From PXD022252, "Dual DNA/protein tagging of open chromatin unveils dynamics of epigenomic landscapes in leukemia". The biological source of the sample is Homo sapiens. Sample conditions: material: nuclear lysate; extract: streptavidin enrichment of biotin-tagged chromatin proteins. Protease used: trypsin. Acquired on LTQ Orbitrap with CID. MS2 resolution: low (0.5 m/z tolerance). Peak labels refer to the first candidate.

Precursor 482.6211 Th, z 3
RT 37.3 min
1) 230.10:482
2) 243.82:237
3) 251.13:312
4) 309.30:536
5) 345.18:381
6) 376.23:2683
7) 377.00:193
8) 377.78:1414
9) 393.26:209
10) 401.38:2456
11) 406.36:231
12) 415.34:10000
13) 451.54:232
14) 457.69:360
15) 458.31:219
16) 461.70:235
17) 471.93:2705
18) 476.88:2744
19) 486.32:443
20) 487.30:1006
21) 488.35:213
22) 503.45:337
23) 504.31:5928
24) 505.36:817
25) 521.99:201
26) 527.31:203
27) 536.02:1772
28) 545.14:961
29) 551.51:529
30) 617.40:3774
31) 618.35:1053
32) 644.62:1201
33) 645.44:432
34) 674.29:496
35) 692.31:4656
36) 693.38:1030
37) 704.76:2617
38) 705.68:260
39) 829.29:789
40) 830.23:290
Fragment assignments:
m/z 309.30: y3++
m/z 345.18: b1
m/z 376.23: y1
m/z 377.78: y4++
m/z 415.34: b5++
m/z 458.31: b2
m/z 471.93: b6++
m/z 476.88: precursor-H2O+++
m/z 487.30: y2-NH3
m/z 488.35: y2-NH3 iso1
m/z 504.31: y2
m/z 505.36: y2 iso1
m/z 536.02: b7++
m/z 545.14: b3
m/z 551.51: y7++
m/z 617.40: y3
m/z 618.35: y3 iso1
m/z 674.29: b4-H2O
m/z 692.31: b4
m/z 693.38: b4 iso1
m/z 829.29: b5
m/z 830.23: b5 iso1
Ranked matches:
  [TMT6plex]-DISFHLQK[TMT6plex] (99%)
PTMs: a TMT 6/10/11-plex tag on the N-terminus and a TMT 6/10/11-plex tag on K8 | Mass error: -2.0 ppm | Bond coverage: 7 of 7 | From protein: tRNA-uridine aminocarboxypropyltransferase 1 (DTWD1, Q8N5C7) | Organism: Homo sapiens | Neutral mass: 1444.841 Da